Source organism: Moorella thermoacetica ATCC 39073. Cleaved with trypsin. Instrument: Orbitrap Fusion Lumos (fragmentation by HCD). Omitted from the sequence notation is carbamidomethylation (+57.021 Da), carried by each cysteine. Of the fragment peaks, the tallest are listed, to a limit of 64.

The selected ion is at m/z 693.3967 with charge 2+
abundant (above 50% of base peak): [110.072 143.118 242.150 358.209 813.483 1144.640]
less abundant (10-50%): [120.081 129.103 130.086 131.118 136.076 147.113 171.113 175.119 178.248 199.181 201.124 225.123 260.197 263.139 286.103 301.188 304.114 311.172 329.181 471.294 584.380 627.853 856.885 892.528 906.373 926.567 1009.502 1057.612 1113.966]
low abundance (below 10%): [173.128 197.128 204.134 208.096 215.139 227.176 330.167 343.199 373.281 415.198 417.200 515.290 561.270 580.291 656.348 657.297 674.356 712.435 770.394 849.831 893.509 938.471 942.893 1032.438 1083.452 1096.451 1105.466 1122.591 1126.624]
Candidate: LQSMLTQILGPGK, probability 99%
Mods: none
Chemical formula: C61H108N16O18S
Calculated monoisotopic mass: 1384.7748 Da
Mass error: +2.9 ppm
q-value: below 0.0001
Fragment annotation: y(1)-H2O at 129.103, y(1)-NH3 at 130.086, internal-LG-CO at 143.118, y(1) at 147.113, internal-LG at 171.113, internal-LT-H2O at 197.128, internal-IL-CO at 199.181, y(2) at 204.134, internal-LT at 215.139, b(2)-NH3 at 225.123, internal-IL at 227.176, b(2) at 242.150, y(3) at 301.188, b(3)-H2O at 311.172, b(3) at 329.181, internal-LTQ at 343.199, y(4) at 358.209, y(5) at 471.294, y(6) at 584.380, y(12)-H2O++ at 627.853, b(6)-H2O at 656.348, b(6) at 674.356, y(7) at 712.435, y(8) at 813.483, y(9) at 926.567, y(10) at 1057.612, y(11)-H2O at 1126.624, y(11) at 1144.640